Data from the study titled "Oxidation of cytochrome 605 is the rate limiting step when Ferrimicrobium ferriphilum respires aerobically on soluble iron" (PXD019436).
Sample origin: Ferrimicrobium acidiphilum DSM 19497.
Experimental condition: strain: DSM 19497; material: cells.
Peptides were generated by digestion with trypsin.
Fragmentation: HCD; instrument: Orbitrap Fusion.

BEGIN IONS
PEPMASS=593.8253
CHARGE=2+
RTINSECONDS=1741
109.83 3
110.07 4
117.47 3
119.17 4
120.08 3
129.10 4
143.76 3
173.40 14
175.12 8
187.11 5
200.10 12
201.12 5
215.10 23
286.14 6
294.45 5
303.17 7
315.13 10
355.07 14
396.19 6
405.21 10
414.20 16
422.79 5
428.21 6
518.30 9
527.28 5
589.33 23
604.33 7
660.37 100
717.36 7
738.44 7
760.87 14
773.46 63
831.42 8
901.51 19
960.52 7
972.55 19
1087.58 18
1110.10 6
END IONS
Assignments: y1 (175.12); a2 (187.11); internal-AQ (200.10); b2 (215.10); b3 (286.14); internal-DAQ (315.13); b4-H2O (396.19); y3 (405.21); b4 (414.20); internal-DAQI (428.21); y4 (518.30); b5 (527.28); y5 (589.33); y6 (660.37); y7 (773.46); y8 (901.51); y9 (972.55); y10 (1087.58)
Sequence: VDAQIAALTER [99%]
Modified residues: none | Calculated mass: 1185.6354 Da | Matched intensity: 73% | Cleavages seen: 9 of 10 | Observed mass: 1185.636 Da